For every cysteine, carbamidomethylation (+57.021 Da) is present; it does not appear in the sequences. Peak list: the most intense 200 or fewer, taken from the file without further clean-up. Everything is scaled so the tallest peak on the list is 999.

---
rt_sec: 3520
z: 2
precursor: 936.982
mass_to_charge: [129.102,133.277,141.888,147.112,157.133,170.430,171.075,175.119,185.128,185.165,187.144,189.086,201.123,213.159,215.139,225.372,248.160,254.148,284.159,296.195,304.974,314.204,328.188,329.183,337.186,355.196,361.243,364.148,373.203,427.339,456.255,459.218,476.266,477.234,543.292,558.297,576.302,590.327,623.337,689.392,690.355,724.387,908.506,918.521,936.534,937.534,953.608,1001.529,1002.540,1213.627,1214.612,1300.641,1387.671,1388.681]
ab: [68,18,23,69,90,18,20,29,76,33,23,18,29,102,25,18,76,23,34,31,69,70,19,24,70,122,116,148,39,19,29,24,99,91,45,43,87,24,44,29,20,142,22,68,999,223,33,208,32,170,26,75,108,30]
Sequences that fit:
- ALSTLSSPDPLTFSHATK [0.99]
Modifications: none | Chemical formula: C83H133N21O28 | Intensity explained: 31% | Cleavages seen: 11 of 17 | Neutral mass: 1871.949 Da | Order not shown by the fragments: A1-L2, S3-T4, P8-D9, P10-T12, H15-A16
What each peak is:
ion	m/z
y1 +K	147.112
y2 +T	248.160
y4 +HA	456.255
y5 +S	543.292
y6 +F	690.355
y9 +PLT	1001.529
y11 +PD	1213.627
y12 +S	1300.641
y13 +S	1387.671
b2 +AL	185.128
b4 +ST	373.203
y1-H2O	129.102
b3-H2O	254.148
b4-H2O	355.196
a2	157.133
y9 iso1	1002.540
y13 iso1	1388.681

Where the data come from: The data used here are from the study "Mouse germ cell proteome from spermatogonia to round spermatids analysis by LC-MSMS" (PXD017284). Origin (species): Mus musculus. Sample conditions: material: male germ cells; fraction: fraction 4. The proteins had been digested by trypsin. Peptides were fragmented with HCD and the spectra were recorded on Q Exactive HF.